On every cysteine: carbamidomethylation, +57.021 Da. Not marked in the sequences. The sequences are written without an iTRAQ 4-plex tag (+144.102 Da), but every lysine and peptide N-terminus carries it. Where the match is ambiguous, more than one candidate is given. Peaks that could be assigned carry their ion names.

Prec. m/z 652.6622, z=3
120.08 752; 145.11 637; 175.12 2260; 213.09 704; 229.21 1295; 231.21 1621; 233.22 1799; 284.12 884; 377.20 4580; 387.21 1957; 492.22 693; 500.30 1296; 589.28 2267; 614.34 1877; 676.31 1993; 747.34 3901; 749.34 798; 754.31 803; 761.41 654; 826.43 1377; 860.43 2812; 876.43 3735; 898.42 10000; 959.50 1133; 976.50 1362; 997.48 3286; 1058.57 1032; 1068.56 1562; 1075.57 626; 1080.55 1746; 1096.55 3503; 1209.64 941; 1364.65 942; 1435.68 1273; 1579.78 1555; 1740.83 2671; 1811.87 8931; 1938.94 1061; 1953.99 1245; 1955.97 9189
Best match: unidentified
Precursor neutral mass: 1954.965 Da

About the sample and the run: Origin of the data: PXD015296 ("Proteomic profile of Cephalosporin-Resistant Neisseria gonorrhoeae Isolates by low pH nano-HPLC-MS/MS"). The sample was taken from Neisseria gonorrhoeae. The study compares the whole-cell proteomes of three extended-spectrum cephalosporin-resistant Neisseria gonorrhoeae clinical isolates with the susceptible reference strain ATCC 49226 to explore resistance mechanisms. All four strains were labelled with iTRAQ 4plex, mixed, and fractionated by high-pH reversed-phase chromatography before low-pH nano-LC-MS/MS. Sample details: material: cells; medium: GC agar; time: 20 h growth; extract: whole-cell lysate, tryptic peptides; itraq channels: reference strain ATCC 49226 (114) and three cephalosporin-resistant clinical isolates (115, 116, 117). Enzyme: trypsin. The spectra were recorded on Q Exactive.